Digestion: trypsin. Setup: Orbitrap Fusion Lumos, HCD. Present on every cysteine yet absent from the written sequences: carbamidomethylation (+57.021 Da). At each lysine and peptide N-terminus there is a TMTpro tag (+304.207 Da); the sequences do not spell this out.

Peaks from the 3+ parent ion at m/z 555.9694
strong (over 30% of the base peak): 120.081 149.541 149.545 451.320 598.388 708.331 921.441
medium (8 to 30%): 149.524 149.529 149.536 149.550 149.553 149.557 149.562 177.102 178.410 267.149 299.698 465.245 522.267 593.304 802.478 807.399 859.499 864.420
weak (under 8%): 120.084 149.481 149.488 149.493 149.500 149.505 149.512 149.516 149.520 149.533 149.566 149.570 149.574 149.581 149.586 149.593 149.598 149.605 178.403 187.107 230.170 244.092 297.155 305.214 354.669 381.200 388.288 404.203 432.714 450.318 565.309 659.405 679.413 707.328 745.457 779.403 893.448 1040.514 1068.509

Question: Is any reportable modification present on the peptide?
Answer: None.

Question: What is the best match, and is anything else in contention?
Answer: CGADVGGFFK
Confidence: 99%

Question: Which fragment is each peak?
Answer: 120.08 is Imm-F, 244.09 is internal GAD, 299.70 is y2^2+, 305.21 is cleaved tag, 451.32 is y1, 465.25 is b1, 522.27 is b2, 565.31 is a3, 593.30 is b3, 598.39 is y2, 708.33 is b4, 745.46 is y3, 779.40 is a5, 802.48 is y4, 807.40 is b5, 859.50 is y5, 864.42 is b6, 893.45 is a7, 921.44 is b7, 1040.51 is a8, 1068.51 is b8